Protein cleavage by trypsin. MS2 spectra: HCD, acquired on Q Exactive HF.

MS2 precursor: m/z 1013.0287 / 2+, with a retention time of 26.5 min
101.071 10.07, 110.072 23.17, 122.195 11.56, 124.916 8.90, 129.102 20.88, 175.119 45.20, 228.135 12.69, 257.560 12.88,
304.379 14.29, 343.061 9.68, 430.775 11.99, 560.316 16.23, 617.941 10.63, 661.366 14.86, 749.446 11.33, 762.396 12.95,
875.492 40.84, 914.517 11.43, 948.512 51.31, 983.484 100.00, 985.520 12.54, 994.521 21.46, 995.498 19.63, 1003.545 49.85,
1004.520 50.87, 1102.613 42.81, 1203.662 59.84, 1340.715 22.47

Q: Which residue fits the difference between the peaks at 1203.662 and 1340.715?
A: It works out to 137.053, which fits histidine (H) (residue mass 137.059).

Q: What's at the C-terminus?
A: Residue: arginine (R).

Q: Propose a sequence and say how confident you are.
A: {"QVQNNTHTVQTLTGQISR": "99%"}

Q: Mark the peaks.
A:
- a1, 101.07
- imm H, 110.07
- y1, 175.12
- b2, 228.14
- y5, 560.32
- y6, 661.37
- y8, 875.49
- y9, 1003.55
- p-NH3++, 1004.52
- y10, 1102.61
- y11, 1203.66
- y12, 1340.72

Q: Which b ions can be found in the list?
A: b2.

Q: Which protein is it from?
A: Uncharacterized protein (PCOR1329_LOCUS70428, A0ABN9WTP4, Prorocentrum cordatum), residues 17 to 34.

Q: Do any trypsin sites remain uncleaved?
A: None were missed.

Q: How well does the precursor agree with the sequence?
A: Error +1.4 ppm vs. calculated m/z 1013.0272.